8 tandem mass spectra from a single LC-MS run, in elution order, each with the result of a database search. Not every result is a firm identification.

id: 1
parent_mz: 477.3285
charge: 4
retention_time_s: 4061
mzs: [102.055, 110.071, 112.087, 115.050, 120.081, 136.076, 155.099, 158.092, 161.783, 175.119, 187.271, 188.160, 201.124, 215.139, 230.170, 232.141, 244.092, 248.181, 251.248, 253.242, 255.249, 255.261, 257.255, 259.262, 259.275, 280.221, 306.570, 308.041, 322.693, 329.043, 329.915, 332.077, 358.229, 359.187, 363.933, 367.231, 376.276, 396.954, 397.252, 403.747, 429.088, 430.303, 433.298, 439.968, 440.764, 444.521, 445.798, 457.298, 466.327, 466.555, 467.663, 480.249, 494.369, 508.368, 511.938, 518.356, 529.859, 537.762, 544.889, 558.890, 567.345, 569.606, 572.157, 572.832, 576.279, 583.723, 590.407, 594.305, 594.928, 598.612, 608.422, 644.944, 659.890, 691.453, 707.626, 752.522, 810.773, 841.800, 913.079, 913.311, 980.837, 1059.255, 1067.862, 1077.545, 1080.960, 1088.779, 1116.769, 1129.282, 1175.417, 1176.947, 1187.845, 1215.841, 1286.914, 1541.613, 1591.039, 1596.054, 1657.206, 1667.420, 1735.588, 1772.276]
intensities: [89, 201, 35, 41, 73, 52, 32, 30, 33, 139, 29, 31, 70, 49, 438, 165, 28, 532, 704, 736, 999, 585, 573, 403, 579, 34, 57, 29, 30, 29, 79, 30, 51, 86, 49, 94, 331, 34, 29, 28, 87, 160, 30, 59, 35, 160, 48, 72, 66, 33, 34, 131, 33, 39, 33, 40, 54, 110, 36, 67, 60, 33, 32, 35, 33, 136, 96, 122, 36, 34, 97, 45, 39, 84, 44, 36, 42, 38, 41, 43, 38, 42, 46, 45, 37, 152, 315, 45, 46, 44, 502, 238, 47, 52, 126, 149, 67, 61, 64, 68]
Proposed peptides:
1) [+229.1629]-K[+229.1629]K[+229.1629]ATVTLTK[+229.1629], probability 0.60
Precursor neutral mass: 1905.285 Da
Matched peaks: 230.170 (intact tag) | 376.276 (y1) | 508.368 (b3++) | 558.890 (b4++) | 590.407 (y3) | 608.422 (b5++) | 691.453 (y4) | 1088.779 (a4) | 1116.769 (b4) | 1187.845 (a5) | 1215.841 (b5)

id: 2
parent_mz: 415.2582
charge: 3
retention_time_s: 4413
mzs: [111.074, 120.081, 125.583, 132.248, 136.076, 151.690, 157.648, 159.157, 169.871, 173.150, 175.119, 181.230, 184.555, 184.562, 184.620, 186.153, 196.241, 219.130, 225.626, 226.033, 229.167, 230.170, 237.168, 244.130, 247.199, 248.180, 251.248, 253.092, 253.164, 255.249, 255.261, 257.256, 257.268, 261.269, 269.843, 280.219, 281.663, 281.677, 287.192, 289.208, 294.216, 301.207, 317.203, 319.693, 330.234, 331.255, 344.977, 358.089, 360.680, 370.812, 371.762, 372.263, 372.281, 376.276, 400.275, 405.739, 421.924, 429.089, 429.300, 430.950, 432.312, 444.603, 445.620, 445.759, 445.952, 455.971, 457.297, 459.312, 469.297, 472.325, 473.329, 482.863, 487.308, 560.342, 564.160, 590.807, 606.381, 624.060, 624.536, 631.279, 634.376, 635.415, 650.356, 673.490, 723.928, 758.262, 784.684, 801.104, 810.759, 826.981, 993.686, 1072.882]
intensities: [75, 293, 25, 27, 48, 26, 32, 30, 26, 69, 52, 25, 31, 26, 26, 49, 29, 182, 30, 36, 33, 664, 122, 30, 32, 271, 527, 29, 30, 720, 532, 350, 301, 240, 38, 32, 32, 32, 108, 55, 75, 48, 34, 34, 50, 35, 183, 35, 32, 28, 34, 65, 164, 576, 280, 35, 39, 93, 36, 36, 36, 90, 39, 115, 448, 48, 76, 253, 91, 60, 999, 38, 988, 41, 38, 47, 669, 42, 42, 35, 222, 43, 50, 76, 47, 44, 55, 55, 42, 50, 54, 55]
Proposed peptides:
1) [+229.1629]-GLSFHPK[+229.1629], probability 0.75
Precursor neutral mass: 1242.753 Da
Matched peaks: 120.081 (imm(F)) | 230.170 (intact tag) | 237.168 (y2++) | 287.192 (b1) | 372.281 (a2) | 376.276 (y1) | 400.275 (b2) | 459.312 (a3) | 469.297 (b3-H2O) | 473.329 (y2) | 487.308 (b3) | 606.381 (a4) | 634.376 (b4)

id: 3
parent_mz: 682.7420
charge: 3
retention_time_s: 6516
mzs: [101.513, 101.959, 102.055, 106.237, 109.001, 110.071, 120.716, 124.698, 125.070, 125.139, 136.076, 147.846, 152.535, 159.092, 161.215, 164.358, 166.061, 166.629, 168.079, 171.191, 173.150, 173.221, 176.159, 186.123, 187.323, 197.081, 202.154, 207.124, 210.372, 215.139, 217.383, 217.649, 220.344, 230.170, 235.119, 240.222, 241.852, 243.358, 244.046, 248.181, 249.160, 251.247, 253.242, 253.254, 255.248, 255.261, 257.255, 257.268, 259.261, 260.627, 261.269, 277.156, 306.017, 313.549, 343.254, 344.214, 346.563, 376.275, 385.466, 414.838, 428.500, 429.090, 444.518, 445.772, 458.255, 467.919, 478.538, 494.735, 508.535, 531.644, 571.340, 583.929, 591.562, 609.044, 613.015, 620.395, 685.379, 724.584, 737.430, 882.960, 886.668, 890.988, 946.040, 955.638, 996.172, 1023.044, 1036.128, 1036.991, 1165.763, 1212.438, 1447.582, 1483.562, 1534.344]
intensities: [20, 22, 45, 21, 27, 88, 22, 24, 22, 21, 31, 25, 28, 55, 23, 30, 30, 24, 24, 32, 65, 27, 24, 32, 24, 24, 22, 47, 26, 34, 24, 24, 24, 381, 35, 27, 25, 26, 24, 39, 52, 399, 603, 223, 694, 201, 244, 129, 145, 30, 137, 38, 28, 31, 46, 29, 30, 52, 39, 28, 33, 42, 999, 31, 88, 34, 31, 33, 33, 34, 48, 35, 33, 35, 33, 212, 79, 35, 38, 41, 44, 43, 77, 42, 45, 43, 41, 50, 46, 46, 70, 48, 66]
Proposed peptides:
1) [+229.1629]-NNLNPTWK[+229.1629]PFK[+229.1629], probability 0.50
Precursor neutral mass: 2045.204 Da
Matched peaks: 159.092 (imm(W)) | 230.170 (intact tag) | 344.214 (b1) | 376.275 (y1) | 458.255 (b2) | 571.340 (b3) | 620.395 (y3) | 685.379 (b4)

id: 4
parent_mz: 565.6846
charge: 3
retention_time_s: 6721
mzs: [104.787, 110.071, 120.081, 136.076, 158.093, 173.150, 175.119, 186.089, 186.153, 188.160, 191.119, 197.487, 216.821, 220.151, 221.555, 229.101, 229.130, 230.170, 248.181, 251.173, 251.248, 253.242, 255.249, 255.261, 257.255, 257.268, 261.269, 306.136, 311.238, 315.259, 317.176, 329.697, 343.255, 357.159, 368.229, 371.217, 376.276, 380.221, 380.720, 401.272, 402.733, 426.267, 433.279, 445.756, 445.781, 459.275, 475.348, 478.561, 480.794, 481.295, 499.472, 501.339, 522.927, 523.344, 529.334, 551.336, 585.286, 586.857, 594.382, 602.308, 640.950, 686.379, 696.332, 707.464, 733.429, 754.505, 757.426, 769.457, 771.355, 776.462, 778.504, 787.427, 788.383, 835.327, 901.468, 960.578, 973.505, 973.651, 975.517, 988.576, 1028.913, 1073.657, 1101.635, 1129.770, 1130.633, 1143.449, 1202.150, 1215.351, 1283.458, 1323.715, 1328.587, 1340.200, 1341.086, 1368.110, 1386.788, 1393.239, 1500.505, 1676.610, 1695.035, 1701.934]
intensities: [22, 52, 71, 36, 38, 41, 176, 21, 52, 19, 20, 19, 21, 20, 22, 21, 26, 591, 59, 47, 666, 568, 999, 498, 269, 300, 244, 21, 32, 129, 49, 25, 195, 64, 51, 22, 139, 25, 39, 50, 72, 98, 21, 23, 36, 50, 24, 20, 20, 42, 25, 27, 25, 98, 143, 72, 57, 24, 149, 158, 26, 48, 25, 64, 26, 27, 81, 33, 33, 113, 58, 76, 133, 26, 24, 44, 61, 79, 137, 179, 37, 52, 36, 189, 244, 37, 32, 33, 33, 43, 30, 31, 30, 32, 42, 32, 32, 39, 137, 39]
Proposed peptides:
1) [+229.1629]-GRPYTIALAFK[+229.1629], probability 0.90
Error: +2.0 ppm | Share of listed intensity explained: 21% | Cleavages seen: 6 of 10 | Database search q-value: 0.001 | Source protein: 5-formyltetrahydrofolate cyclo-ligase (A0A3Q2DNC6) | Location: 187-197 | Precursor neutral mass: 1694.032 Da
Matched peaks: 120.081 (imm(F)) | 136.076 (imm(Y)) | 230.170 (intact tag) | 376.276 (y1) | 402.733 (b5++) | 426.267 (b2-NH3) | 459.275 (b6++) | 523.344 (y2) | 551.336 (b8++) | 586.857 (b9++) | 594.382 (y3) | 686.379 (b4-NH3) | 707.464 (y4) | 778.504 (y5) | 787.427 (b5-NH3) | 960.578 (a7) | 988.576 (b7) | 1695.035 (p)

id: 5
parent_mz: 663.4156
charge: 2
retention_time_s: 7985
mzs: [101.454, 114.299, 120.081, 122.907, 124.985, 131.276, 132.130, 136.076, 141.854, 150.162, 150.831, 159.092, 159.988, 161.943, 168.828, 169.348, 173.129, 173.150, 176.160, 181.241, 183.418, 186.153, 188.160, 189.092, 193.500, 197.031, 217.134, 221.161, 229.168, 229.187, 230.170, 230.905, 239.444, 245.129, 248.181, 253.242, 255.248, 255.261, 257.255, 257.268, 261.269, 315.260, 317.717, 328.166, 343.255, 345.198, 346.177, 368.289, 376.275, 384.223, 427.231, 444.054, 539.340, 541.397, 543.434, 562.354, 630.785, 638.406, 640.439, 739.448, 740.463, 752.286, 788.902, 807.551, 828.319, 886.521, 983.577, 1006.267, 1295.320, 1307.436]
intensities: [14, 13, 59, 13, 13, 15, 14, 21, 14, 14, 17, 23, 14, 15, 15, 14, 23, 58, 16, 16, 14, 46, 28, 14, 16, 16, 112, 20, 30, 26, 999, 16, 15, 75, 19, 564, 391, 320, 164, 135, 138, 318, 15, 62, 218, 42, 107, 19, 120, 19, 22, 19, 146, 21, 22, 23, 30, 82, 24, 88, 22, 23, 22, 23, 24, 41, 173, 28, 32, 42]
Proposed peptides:
1) [+229.1629]-LPFTVYK[+229.1629], probability 0.95
Error: +0.4 ppm | Share of listed intensity explained: 45% | Cleavages seen: 6 of 6 | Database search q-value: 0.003 | Precursor neutral mass: 1324.817 Da
Matched peaks: 120.081 (imm(F)) | 136.076 (imm(Y)) | 230.170 (intact tag) | 315.260 (a1) | 328.166 (int PFT-H2O) | 343.255 (b1) | 346.177 (int PFT) | 376.275 (y1) | 539.340 (y2) | 638.406 (y3) | 739.448 (y4) | 886.521 (y5) | 983.577 (y6)

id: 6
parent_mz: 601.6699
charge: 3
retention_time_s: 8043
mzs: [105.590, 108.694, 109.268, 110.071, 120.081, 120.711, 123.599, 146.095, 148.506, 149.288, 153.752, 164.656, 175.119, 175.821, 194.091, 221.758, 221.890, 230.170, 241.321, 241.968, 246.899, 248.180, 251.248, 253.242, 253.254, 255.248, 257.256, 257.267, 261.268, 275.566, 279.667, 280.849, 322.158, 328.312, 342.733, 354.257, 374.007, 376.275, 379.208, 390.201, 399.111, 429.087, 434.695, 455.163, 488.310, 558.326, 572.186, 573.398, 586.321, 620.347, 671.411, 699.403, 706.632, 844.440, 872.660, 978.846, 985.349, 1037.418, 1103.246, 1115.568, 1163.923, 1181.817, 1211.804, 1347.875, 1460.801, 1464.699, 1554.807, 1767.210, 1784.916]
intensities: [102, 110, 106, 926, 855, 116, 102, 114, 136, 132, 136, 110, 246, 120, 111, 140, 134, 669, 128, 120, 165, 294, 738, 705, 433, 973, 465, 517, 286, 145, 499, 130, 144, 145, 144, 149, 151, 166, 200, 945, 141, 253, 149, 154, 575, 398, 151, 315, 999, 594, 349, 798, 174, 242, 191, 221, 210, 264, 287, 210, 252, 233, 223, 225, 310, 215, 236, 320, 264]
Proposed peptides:
1) [+229.1629]-C[+57.0215]PVIIFSHGLGAFR, probability 0.90
Error: +0.8 ppm | Share of listed intensity explained: 34% | Cleavages seen: 7 of 13 | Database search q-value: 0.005 | Precursor neutral mass: 1801.988 Da
Matched peaks: 110.071 (imm(H)) | 120.081 (imm(F)) | 175.119 (y1) | 230.170 (intact tag) | 379.208 (y7++) | 390.201 (b1) | 558.326 (a3) | 586.321 (b3) | 620.347 (y6) | 671.411 (a4) | 699.403 (b4) | 844.440 (y8)

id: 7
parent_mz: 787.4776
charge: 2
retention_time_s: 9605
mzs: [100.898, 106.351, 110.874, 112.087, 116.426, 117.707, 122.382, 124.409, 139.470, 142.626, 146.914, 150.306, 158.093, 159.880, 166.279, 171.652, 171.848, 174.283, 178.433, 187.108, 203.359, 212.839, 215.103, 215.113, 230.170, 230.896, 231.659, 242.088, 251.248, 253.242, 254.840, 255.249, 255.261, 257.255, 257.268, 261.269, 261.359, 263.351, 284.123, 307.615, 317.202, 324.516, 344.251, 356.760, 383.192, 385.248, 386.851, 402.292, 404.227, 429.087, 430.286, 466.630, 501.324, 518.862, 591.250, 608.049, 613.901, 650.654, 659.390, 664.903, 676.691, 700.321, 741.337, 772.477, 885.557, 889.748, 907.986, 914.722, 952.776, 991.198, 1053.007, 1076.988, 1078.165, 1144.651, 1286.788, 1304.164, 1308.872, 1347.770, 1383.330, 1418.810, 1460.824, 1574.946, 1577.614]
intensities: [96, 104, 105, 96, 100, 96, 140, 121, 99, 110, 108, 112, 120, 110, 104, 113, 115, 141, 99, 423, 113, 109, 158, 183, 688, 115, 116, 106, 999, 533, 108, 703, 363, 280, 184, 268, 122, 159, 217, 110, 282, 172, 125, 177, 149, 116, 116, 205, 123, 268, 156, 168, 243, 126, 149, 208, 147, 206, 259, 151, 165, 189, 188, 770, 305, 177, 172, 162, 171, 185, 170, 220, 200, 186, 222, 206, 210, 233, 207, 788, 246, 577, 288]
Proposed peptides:
1) [+229.1629]-SLASAIIVLTGSGR, probability 0.70
Precursor neutral mass: 1572.941 Da
Matched peaks: 112.087 (imm(R-NH3)) | 158.093 (y1-NH3) | 215.113 (y2-NH3) | 230.170 (intact tag) | 317.202 (b1) | 402.292 (a2) | 430.286 (b2) | 501.324 (b3) | 659.390 (b5) | 772.477 (b6) | 885.557 (b7) | 1144.651 (y12)

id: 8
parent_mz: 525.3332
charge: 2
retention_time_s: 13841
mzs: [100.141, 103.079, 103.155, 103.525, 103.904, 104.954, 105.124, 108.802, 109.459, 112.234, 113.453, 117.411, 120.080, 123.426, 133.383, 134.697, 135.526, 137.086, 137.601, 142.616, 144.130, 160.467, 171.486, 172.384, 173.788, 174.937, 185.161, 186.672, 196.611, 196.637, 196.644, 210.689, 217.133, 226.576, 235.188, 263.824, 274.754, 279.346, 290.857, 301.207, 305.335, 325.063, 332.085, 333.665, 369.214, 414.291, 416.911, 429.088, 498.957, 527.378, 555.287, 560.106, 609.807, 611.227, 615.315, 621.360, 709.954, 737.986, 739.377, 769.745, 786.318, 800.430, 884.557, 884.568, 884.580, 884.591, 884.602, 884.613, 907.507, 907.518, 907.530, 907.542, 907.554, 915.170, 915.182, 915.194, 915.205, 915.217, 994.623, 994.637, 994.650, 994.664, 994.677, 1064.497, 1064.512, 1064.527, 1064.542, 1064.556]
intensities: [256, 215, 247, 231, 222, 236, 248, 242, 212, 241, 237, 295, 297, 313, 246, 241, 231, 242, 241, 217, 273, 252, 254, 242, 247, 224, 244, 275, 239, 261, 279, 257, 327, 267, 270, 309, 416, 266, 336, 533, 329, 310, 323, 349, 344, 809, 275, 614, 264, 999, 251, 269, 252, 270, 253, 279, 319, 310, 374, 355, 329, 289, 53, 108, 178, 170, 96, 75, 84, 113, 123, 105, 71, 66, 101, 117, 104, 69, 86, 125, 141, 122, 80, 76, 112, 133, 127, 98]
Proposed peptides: unidentified
Precursor neutral mass: 1048.652 Da

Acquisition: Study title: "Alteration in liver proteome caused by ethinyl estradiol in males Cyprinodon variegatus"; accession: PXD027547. Taxonomy: Cyprinodon variegatus. The sample: run type: fraction series; material: liver; sex: male; TMT mix: 5 ethinyl estradiol 100 ng/L pools and 5 solvent control (DMSO) pools; time: 7 days exposure. The enzyme used for digestion was trypsin. Mass spectrometer used: LTQ Orbitrap Elite.